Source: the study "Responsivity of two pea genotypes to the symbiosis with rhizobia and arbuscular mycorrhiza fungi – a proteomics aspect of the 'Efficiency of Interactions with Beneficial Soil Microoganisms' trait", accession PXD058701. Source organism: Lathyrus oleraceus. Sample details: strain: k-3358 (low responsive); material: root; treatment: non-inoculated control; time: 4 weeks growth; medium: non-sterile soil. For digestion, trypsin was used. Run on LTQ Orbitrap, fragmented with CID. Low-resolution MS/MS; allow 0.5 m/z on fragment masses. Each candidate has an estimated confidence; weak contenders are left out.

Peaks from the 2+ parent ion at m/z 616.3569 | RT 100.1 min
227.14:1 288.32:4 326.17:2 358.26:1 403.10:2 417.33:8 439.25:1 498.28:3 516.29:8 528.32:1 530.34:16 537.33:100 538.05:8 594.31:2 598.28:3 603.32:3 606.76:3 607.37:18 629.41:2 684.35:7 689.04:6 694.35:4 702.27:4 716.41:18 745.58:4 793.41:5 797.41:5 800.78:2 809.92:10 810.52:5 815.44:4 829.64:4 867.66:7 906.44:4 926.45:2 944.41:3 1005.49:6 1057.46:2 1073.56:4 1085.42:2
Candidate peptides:
  GTPFISVIELR (prob. 99%)
Modified residues: none | Formula: C57H94N14O16 | Explained intensity: 71% | Bonds covered: 7 of 10 | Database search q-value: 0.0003 | Precursor neutral mass: 1230.699 Da | Stretches of unproven order: G1-T2, P3-F4, L10-R11
Labelled peaks: [(288.32, "y2"), (417.33, "y3"), (498.28, "b5-H2O"), (516.29, "b5"), (530.34, "y4"), (537.33, "y9 2+"), (603.32, "b6"), (607.37, "precursor-H2O 2+"), (684.35, "b7-H2O"), (702.27, "b7"), (716.41, "y6"), (797.41, "b8-H2O"), (815.44, "b8"), (829.64, "y7"), (926.45, "b9-H2O"), (944.41, "b9"), (1073.56, "y9")]